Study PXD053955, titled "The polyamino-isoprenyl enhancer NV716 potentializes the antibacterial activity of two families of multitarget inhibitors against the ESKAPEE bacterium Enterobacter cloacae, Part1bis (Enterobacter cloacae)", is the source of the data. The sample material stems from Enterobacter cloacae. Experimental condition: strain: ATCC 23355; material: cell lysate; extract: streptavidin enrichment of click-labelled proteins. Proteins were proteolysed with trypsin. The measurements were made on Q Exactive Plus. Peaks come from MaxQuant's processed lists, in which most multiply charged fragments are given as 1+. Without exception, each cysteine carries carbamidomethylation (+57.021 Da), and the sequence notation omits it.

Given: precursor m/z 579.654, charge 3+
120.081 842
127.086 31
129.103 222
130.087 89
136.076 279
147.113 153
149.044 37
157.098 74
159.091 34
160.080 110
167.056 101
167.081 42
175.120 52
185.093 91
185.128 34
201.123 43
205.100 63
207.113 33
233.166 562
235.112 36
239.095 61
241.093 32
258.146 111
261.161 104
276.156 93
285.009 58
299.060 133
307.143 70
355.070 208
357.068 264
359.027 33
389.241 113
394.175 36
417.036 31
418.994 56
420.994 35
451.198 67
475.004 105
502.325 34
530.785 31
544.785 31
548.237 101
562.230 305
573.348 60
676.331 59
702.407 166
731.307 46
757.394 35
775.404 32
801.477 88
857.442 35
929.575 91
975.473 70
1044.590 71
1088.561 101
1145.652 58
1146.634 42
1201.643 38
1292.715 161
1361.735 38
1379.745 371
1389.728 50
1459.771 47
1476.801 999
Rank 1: FLPSFTDKVEAILEK
How sure: 99%
Backbone bonds with an ion: 12 of 14 | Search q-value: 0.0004 | Protein: Sulfite reductase [NADPH] hemoprotein beta-component (cysI, A0A144NGU0) | Measured neutral mass: 1735.940 Da
Interpreted peaks: 1476.801 is y_13; 120.081 is imm(F); 233.166 is a_2; 1379.745 is y_12; 129.103 is y_1-H2O; 702.407 is y_6; 1292.715 is y_11; 147.113 is y_1; 389.241 is y_3; 258.146 is y_2-H2O; 261.161 is b_2; 548.237 is int(PSFTD); 276.156 is y_2; 929.575 is y_8; 185.093 is int(PS); 130.087 is y_1-NH3; 801.477 is y_7; 157.098 is int(PS-CO); 1044.590 is y_9; 676.331 is int(PSFTDK); 1145.652 is y_10; 1459.771 is y_13-NH3; 167.081 is int(PS-H2O); 1361.735 is y_12-H2O; 502.325 is y_4; 185.128 is int(AI)